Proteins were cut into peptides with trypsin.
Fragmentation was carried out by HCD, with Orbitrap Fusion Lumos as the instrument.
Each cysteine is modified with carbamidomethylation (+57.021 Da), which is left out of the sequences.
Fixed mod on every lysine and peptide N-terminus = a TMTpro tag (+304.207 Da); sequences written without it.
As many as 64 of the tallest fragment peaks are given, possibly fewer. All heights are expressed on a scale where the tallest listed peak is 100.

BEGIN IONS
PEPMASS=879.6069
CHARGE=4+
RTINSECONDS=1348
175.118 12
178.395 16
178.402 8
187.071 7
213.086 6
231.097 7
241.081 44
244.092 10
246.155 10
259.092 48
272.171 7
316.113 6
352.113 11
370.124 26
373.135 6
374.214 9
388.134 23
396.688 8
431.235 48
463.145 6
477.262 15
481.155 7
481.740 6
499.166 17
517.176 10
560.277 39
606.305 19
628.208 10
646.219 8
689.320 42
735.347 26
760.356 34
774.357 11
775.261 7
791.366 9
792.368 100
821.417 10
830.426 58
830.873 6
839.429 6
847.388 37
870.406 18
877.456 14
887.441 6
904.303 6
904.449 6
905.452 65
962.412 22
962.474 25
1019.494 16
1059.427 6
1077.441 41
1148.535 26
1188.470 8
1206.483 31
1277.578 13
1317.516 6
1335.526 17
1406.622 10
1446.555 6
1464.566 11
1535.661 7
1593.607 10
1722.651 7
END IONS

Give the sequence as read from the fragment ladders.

The precursor ion (m/z 879.6069, charge 4+) has a neutral mass of 3514.398 Da.

The y series goes from the C-terminus, and its starting value is water plus a proton (19.018):
y1 175.118: +156.100 = R
y2 246.155: +71.037 = A
y? 374.214: +128.059 = possibly Q, or A + G
y? 431.235: +57.021 = G
y? 560.277: +129.042 = E
y? 689.320: +129.043 = E
y? 760.356: +71.036 = A
y? 847.388: +87.032 = S
y? 962.412: +115.024 = D
y? 1077.441: +115.029 = D
y? 1206.483: +129.042 = E
y? 1335.526: +129.043 = E
y? 1464.566: +129.040 = E
y? 1593.607: +129.041 = E
y? 1722.651: +129.044 = E
From the last y ion to the whole peptide (MH+): 1792.75 = an unresolved gap

b ions in order from the N-terminus, measured from a proton (1.007):
b2 477.262: +476.255 = possibly D + G, after taking off the terminal +304.21
b3 606.305: +129.043 = E
b4 735.347: +129.042 = E
b5 792.368: +57.021 = G
b6 905.452: +113.084 = L/I
b7 962.474: +57.022 = G
b8 1019.494: +57.020 = G
b9 1148.535: +129.041 = E
b10 1277.578: +129.043 = E
b11 1406.622: +129.044 = E
b12 1535.661: +129.039 = E

Between the cleavages of b 1535.661 and y 1722.651, by the precursor mass: 258.10 = a mass that would fit E + E

These steps get as far as <476.255>EEGLGGEEEE<258.10>EEEEEDDSAEEG<128.059>AR, leaving the gaps open. L stands for leucine or isoleucine, which have the same mass.

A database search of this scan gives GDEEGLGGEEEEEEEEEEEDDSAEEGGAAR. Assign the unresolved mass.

The gap of 476.255 is (+304.21)-GD, calculated 476.256.
The gap of 258.10 is EE, calculated 258.085.
The gap of 128.059 is GA, calculated 128.059.
Peptide mass: 3514.395 Da (calculated).

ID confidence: 0.99
Annotated peaks:
792.37  b5
905.45  b6
431.24  y5
259.09  internal EE
241.08  internal EE-H2O
689.32  y7
1077.44  y11
560.28  y6
847.39  y9
760.36  y8
1206.48  y12
735.35  b4
1148.54  b9
370.12  internal EEE-H2O
962.47  b7
388.13  internal EEE
962.41  y10
606.31  b3
1335.53  y13
1019.49  b8
477.26  b2
877.46  a6
1277.58  b10
175.12  y1
774.36  b5-H2O
1464.57  y14
246.16  y2
1593.61  y15
517.18  internal EEEE
244.09  internal GGE
1406.62  b11
374.21  y4
1188.47  y12-H2O
231.10  internal EE-CO
187.07  internal EG
1722.65  y16
1535.66  b12
373.14  internal GGEE
1059.43  y11-H2O
316.11  internal EEG
1317.52  y13-H2O
887.44  b6-H2O
1446.56  y14-H2O